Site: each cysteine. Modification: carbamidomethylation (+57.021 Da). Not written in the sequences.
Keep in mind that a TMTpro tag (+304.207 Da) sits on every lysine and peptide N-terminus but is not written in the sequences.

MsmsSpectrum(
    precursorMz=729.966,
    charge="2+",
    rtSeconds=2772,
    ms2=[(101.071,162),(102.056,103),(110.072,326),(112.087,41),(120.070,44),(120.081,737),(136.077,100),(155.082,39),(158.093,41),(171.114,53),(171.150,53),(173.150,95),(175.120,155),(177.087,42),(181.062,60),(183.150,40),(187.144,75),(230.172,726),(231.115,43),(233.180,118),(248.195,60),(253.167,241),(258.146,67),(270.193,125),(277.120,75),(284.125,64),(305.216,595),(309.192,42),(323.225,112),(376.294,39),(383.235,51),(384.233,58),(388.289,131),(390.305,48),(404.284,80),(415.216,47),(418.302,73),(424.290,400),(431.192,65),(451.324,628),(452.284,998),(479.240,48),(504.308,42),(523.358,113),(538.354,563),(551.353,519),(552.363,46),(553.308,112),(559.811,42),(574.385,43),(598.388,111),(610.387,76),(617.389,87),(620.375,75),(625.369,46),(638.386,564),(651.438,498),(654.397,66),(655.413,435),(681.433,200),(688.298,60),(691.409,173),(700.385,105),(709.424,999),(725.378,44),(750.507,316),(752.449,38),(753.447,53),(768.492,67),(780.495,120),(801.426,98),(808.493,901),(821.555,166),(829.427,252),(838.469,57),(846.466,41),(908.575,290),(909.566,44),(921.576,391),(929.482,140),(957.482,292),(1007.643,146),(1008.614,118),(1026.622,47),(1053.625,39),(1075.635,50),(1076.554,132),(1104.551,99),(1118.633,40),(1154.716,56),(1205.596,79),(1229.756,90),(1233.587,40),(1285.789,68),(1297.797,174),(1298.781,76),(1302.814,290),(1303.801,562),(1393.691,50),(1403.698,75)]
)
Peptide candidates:
#1 FVSAVLSK (prob. 99%)
Formula: C56[13C]14H117N11[15N]4O17
Bonds covered: 7 of 7
Protein: NACHT and WD repeat domain-containing protein 2 (Nwd2, Q6P5U7)
Taxon: Mus musculus
Precursor neutral mass: 1457.917 Da
Residues whose order the peaks leave open: none
Peaks accounted for:
b_4 709.424
b_1 452.284
b_5 808.493
imm. F 120.081
y_1 451.324
whole tag 305.216
b_3 638.386
y_2 538.354
b_2 551.353
y_3 651.438
a_1 424.290
b_6 921.576
y_4 750.507
y_6 908.575
a_4 681.433
b_4-18 691.409
y_7 1007.643
a_5 780.495
b_7 1008.614
a_2 523.358
a_3 610.387
b_3-18 620.375
int(VSA) 258.146
int(AV) 171.114

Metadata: Origin (species): Mus musculus. Sample details: material: medial prefrontal cortex. Enzyme: trypsin. Instrument of acquisition: Orbitrap Fusion Lumos.